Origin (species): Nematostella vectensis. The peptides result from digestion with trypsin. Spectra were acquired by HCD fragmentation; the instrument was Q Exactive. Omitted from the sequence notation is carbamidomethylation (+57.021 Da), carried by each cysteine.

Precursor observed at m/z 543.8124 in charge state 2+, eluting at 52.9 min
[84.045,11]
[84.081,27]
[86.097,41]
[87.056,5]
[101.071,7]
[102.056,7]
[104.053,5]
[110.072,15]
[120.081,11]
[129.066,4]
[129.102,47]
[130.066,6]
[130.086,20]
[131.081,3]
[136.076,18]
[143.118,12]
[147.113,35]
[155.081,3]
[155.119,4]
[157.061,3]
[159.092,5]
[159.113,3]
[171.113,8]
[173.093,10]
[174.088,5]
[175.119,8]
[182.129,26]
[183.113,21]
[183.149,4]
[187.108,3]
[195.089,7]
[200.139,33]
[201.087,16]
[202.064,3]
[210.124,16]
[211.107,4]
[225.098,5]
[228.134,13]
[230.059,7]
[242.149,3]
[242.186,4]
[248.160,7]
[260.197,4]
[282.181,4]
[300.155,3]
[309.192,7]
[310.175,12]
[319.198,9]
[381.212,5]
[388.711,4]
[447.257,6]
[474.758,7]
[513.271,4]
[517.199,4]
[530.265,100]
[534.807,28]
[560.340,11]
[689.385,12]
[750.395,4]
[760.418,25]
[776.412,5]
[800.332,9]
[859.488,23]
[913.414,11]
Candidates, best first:
1) QVVAELQATK [0.99]
Modifications: none; Theoretical neutral mass: 1085.6081 Da; Share of listed intensity explained: 52%; Protein: Glucosidase 2 subunit beta (NEMVEDRAFT_v1g245724, A7SJQ2); Location: 180-189; Species: Nematostella vectensis; Precursor neutral mass: 1085.610 Da; Order not fixed by the main ion series: Q1-V2
Assigned peaks: 84.045 = immonium E-H2O, 84.081 = immonium K-NH3, 86.097 = immonium L/I, 101.071 = a1, 102.056 = immonium E, 129.102 = y1-H2O, 130.086 = y1-NH3, 147.113 = y1, 200.139 = a2, 210.124 = b2-H2O, 211.107 = b2-NH3, 228.134 = b2, 248.160 = y2, 300.155 = VAE internal, 309.192 = b3-H2O, 310.175 = b3-NH3, 319.198 = y3, 381.212 = b4-NH3, 447.257 = y4, 534.807 = p-H2O++, 560.340 = y5, 689.385 = y6, 760.418 = y7, 859.488 = y8